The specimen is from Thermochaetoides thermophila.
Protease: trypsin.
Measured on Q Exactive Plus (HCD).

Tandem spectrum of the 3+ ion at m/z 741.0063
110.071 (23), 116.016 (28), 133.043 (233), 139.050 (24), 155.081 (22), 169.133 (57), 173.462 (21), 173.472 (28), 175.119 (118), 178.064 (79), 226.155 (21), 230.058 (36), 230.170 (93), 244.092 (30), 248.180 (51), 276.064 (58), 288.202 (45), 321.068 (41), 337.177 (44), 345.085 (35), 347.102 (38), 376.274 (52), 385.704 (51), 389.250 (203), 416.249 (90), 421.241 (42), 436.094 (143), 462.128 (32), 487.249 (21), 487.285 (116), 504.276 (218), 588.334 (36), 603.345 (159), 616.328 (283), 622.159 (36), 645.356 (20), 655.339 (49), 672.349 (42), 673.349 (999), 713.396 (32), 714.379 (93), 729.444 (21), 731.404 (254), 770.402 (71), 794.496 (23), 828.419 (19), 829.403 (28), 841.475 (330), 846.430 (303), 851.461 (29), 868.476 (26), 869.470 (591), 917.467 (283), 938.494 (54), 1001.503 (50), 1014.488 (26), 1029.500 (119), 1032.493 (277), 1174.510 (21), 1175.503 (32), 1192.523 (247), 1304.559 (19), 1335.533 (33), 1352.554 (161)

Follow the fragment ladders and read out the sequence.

Since the precursor at m/z 741.0063 has charge 3+, its neutral mass is 2219.997 Da.

The y-ion series, read from the C-terminus, with a start of 19.018 (water plus a proton):
y1 175.119: +156.101 = R
y2 288.202: +113.083 = L/I
y3 389.250: +101.048 = T
y4 504.276: +115.026 = D
y5 603.345: +99.069 = V
y6 731.404: +128.059 = Q
y7 846.430: +115.026 = D
y8 917.467: +71.037 = A
y9 1032.493: +115.026 = D
y10 1192.523: +160.030 = C(+57.02)
y11 1352.554: +160.031 = C(+57.02)
MH+ minus the last y ion: 868.45 = unidentified residues

b ions: N-terminus first, starting mass one proton (1.007):
b1 416.249: +415.242 = W with the terminal +229.16
b2 487.285: +71.036 = A
b3 616.328: +129.043 = E
b4 673.349: +57.021 = G
b5 770.402: +97.053 = P
b6 869.470: +99.068 = V
b7 1029.500: +160.030 = C(+57.02)
b9 1304.559: +275.059 = a mass that would fit C(+57.02) + D

Assigned peptide (+229.16)-WAEGPVC(+57.02)C(+57.02)DADQVDTLR, theoretical mass 2220.014 Da. Telling L from I takes more than these masses.

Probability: 90%
Peak assignments: immonium C(cam) (133.043); internal GP (155.081); y1+ (175.119); tag ion (230.170); internal DQ (244.092); internal C(+57.02)D (276.064); y2+ (288.202); internal C(+57.02)C(+57.02) (321.068); internal C(+57.02)DA (347.102); y3+ (389.250); b1+ (416.249); internal C(+57.02)C(+57.02)D (436.094); internal C(+57.02)DAD (462.128); y4-NH3+ (487.249); b2+ (487.285); y4+ (504.276); a3+ (588.334); y5+ (603.345); b3+ (616.328); a4+ (645.356); b4-H2O+ (655.339); b4+ (673.349); y6-H2O+ (713.396); y6-NH3+ (714.379); y6+ (731.404); b5+ (770.402); y7-H2O+ (828.419); y7-NH3+ (829.403); a6+ (841.475); y7+ (846.430); b6-H2O+ (851.461); b6+ (869.470); y8+ (917.467); a7+ (1001.503); y9-H2O+ (1014.488); b7+ (1029.500); y9+ (1032.493); y10-H2O+ (1174.510); y10-NH3+ (1175.503); y10+ (1192.523); b9+ (1304.559); y11-NH3+ (1335.533); y11+ (1352.554)